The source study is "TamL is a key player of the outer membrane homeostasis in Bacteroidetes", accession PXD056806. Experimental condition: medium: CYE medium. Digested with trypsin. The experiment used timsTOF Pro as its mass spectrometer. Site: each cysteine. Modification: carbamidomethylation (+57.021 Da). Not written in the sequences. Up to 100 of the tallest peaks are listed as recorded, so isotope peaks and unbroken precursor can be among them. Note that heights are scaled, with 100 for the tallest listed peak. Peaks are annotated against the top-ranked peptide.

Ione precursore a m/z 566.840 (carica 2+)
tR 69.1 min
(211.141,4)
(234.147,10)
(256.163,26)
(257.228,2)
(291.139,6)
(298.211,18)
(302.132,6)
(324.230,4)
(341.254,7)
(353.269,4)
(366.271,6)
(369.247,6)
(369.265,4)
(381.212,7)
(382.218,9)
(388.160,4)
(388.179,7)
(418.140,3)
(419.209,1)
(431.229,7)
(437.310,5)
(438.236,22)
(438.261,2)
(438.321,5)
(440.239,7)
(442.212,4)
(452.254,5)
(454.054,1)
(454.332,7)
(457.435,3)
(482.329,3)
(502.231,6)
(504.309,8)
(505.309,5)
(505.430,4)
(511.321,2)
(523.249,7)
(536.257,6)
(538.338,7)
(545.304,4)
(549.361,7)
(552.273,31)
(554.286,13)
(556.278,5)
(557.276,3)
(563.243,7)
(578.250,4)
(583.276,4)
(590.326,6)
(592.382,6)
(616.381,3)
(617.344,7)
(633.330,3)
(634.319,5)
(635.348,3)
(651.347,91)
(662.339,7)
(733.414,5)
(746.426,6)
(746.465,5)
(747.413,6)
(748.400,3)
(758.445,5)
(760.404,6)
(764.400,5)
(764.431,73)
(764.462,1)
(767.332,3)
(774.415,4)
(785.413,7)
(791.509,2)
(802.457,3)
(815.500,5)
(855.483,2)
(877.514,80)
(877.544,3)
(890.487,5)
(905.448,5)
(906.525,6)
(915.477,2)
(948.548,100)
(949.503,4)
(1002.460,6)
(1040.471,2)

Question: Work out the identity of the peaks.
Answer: 234.147 = y2; 256.163 = b3; 298.211 = int. IAL; 341.254 = a4; 369.247 = b4; 381.212 = y3; 438.236 = y4; 482.329 = b5; 552.273 = y5; 633.330 = y6-H2O; 634.319 = y6-NH3; 651.347 = y6; 746.426 = y7-H2O; 747.413 = y7-NH3; 764.431 = y7; 877.514 = y8; 948.548 = y9

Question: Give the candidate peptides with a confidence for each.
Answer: AIALIVNGFSK
Reliability: very strong, 99%

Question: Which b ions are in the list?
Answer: b3, b4 and b5.

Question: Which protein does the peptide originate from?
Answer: Fe-S cluster assembly protein SufB (BKM63_06895, A0A1J7CA72), residues 445 to 455 (shared; other genes: 1).

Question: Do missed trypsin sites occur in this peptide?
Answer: No site was missed.

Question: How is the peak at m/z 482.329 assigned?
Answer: The signal at m/z 482.329 corresponds to b5, namely the first 5 residues (AIALI), charge 1+.